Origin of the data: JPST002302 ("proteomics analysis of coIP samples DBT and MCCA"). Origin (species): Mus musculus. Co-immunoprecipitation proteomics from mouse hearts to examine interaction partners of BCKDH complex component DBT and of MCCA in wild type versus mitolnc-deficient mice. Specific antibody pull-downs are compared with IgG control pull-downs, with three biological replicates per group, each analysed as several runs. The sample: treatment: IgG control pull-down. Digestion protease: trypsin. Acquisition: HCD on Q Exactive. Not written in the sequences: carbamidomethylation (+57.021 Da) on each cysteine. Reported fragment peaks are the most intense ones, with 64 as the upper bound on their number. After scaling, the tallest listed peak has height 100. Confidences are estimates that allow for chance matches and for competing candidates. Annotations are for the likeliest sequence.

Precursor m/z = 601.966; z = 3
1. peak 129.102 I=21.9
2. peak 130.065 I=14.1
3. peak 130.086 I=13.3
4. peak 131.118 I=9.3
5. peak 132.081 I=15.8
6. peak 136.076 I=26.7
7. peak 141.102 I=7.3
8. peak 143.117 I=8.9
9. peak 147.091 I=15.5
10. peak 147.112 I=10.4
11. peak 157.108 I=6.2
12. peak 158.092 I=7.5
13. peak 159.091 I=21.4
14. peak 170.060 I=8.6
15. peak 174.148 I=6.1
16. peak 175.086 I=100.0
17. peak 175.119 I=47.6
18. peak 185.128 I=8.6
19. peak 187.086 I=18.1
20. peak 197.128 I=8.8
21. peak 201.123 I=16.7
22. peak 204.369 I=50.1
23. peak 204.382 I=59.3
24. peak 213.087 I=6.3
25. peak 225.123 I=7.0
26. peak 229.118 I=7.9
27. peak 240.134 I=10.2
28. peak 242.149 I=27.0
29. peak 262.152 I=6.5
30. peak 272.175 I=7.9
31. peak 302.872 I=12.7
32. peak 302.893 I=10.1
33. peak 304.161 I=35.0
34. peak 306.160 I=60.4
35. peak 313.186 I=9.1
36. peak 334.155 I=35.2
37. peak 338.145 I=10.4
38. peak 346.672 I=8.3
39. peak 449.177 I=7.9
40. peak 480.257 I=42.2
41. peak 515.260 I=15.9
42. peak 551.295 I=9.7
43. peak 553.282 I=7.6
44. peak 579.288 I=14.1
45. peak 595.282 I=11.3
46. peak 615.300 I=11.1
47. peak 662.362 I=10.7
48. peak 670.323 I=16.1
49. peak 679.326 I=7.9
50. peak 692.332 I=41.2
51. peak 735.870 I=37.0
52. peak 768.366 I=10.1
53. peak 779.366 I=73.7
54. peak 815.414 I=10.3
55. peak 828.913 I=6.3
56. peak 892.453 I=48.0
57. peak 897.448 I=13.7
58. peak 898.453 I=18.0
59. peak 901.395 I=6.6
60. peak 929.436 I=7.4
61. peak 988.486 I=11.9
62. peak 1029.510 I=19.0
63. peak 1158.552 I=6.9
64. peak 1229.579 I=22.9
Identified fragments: 175.12 -> y1 +R, 480.26 -> y4 +ASF, 595.28 -> y5 +D, 692.33 -> y6 +P, 346.67 -> y6(2+), 779.37 -> y7 +S, 892.45 -> y8 +L, 1029.51 -> y9 +H, 515.26 -> y9(2+), 1158.55 -> y10 +E, 1229.58 -> y11 +A, 615.30 -> y11(2+), 679.33 -> y12(2+) +Q, 735.87 -> y13(2+) +L, 828.91 -> y14(2+) +W, 334.16 -> b2 +FW, 157.11 -> y1-H2O, 158.09 -> y1-NH3, 670.32 -> y12-H2O(2+), 306.16 -> a2, 201.12 -> int(LS), 213.09 -> int(PD), 242.15 -> int(LQ), 313.19 -> int(LQA), 338.15 -> int(AEH), 159.09 -> imm. W
Candidate: FWLQAEHLSPDASFR
Reliability: 99%
PTMs: none
Explained intensity: 49%
Cleavages seen: 12 of 14
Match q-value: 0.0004
Protein: Myomesin 2 (Myom2, Q14BI5)
Protein's organism: Mus musculus
Observed mass: 1802.876 Da